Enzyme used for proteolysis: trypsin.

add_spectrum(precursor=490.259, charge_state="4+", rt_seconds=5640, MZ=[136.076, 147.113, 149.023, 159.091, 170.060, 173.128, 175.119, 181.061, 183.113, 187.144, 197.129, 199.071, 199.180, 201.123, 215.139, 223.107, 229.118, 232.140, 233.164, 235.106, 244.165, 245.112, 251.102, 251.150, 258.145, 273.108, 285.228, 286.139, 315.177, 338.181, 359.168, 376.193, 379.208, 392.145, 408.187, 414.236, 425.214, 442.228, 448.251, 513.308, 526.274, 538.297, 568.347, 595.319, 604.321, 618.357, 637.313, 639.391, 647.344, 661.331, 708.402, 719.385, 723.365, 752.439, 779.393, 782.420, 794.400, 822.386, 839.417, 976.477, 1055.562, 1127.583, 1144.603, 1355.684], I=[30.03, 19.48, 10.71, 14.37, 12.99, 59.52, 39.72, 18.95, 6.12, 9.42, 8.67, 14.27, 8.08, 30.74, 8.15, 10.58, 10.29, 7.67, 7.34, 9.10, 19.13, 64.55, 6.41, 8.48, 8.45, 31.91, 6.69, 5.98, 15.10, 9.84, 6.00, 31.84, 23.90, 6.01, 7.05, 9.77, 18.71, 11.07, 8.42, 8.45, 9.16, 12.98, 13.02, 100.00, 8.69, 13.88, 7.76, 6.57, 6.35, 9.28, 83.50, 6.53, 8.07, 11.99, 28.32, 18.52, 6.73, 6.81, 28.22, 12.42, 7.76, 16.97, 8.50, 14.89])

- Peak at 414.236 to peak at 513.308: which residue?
  gap=99.072; residue=valine (V); residue mass=99.068

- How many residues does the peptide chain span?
  Length: 17 residues.

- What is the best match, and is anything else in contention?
  VKGEVLDLQHGQQFFGR
Reliability: 99%

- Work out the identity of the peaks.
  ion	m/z
y1	175.119
y2	232.140
GEV internal	286.139
y3	379.208
b4	414.236
b5	513.308
y4	526.274
b16^3	595.319
y5-NH3	637.313
y12^2	723.365
y7-NH3	822.386
y7	839.417
y8	976.477

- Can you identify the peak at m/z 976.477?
  At m/z 976.477 the ion is y8, which denotes the last 8 residues (HGQQFFGR), charge 1+.

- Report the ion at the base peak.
  m/z 595.319: b16^3, the first 16 residues (VKGEVLDLQHGQQFFG), charge 3+.

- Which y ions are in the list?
  y1, y2, y3, y4, y7, y8 and y12.